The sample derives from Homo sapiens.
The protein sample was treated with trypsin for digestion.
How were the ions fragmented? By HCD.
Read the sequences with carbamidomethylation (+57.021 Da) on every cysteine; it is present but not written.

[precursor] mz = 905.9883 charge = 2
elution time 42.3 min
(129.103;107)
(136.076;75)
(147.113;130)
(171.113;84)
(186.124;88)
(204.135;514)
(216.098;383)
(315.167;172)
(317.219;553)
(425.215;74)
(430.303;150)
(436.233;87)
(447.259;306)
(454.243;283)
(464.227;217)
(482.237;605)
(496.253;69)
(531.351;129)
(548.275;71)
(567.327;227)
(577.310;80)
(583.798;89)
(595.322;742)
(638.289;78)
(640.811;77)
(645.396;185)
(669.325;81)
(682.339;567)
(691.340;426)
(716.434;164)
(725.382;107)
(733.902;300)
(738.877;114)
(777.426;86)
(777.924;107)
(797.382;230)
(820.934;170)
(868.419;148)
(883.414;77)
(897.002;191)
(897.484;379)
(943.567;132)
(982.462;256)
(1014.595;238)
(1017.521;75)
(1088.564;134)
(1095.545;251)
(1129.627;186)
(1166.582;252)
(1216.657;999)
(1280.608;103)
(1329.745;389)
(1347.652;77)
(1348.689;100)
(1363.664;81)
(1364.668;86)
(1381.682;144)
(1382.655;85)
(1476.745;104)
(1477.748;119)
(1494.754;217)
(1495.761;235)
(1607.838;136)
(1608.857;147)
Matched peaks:
- 147.113: y1 +K
- 204.135: y2 +G
- 317.219: y3 +I
- 430.303: y4 +I
- 531.351: y5 +T
- 645.396: y6 +N
- 716.434: y7 +A
- 943.567: y9 +NL
- 1014.595: y10 +A
- 1129.627: y11 +D
- 1216.657: y12 +S
- 1329.745: y13 +I
- 733.902: y14^2+ +H
- 777.426: y15^2+ +S
- 820.934: y16^2+ +S
- 171.113: b2 +VA
- 482.237: b5 +SSH
- 595.322: b6 +I
- 797.382: b8 +SD
- 868.419: b9 +A
- 982.462: b10 +N
- 1095.545: b11 +L
- 548.275: b11^2+
- 1166.582: b12 +A
- 583.798: b12^2+
- 640.811: b13^2+ +N
- 1381.682: b14 +T
- 691.340: b14^2+
- 1494.754: b15 +I
- 1607.838: b16 +I
- 129.103: y1-18
- 186.124: y2-18
- 725.382: y14-17^2+
- 464.227: b5-18
- 577.310: b6-18
- 1363.664: b14-18
- 1476.745: b15-18
- 1477.748: b15-17
- 738.877: b15-18^2+
- 454.243: a5
- 567.327: a6
- 897.484: prec-17^2+
- 216.098: internal NT
- 425.215: internal SSHI
- 777.924: y15^2+ isotope
- 1364.668: b14-18 isotope
- 1495.761: b15 isotope
Candidate sequences:
1) VASSHISDANLANTIIGK	0.99
Calculated mass: 1809.9585 Da
Precursor mass error: +2.0 ppm
Share of listed intensity explained: 82%
Order taken from the database: V1-A2